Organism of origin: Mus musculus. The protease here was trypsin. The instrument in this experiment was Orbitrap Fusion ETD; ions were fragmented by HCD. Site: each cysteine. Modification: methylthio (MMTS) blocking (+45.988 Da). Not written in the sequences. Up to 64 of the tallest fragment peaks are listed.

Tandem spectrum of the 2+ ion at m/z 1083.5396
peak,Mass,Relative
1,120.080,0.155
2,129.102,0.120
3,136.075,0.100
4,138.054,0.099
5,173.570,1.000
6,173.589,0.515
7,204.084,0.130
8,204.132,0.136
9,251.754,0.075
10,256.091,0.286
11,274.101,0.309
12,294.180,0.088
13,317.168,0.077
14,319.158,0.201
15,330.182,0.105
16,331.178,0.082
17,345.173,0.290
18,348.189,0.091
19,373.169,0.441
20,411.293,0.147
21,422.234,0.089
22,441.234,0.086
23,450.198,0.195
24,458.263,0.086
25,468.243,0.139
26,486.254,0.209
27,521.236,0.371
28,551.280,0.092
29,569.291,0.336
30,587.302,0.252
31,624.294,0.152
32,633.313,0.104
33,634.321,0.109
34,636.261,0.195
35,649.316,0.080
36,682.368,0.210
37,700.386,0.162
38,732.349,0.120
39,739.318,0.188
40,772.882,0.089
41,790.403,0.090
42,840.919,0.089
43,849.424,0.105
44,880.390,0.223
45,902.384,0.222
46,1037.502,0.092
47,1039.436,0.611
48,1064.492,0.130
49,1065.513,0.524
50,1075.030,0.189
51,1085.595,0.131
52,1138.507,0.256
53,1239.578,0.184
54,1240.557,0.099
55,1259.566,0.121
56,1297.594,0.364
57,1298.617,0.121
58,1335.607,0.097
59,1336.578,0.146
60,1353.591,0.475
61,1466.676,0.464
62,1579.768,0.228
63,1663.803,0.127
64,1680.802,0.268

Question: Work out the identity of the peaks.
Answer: y2 (294.180); y3 (422.234); y5 (624.294); y6 (739.318); y7 (902.384); y8 (1039.436); y9 (1138.507); y10 (1239.578); y11 (1353.591); y12 (1466.676); y13 (1579.768); y13²⁺ (790.403); y14 (1680.802); y14²⁺ (840.919); b3 (274.101); b4 (373.169); b5 (486.254); b6 (587.302); b7 (700.386); y1-H2O (129.102); y11-H2O (1335.607); y11-NH3 (1336.578); y14-NH3 (1663.803); b3-H2O (256.091); b5-H2O (468.243); b6-H2O (569.291); b7-H2O (682.368); a4 (345.173); parent-NH3²⁺ (1075.030); imm F (120.080); imm Y (136.075)

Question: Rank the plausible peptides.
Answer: GTDVITLLNTVHYDSDQFK (0.99)

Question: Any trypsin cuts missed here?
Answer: Zero missed sites.

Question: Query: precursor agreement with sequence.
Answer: The calculated m/z equals 1083.5393; accordingly, the error equals +0.3 ppm.

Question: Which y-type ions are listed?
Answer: y2, y3, y5, y6, y7, y8, y9, y10, y11, y12, y13 and y14.

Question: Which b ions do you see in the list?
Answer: b3, b4, b5, b6 and b7.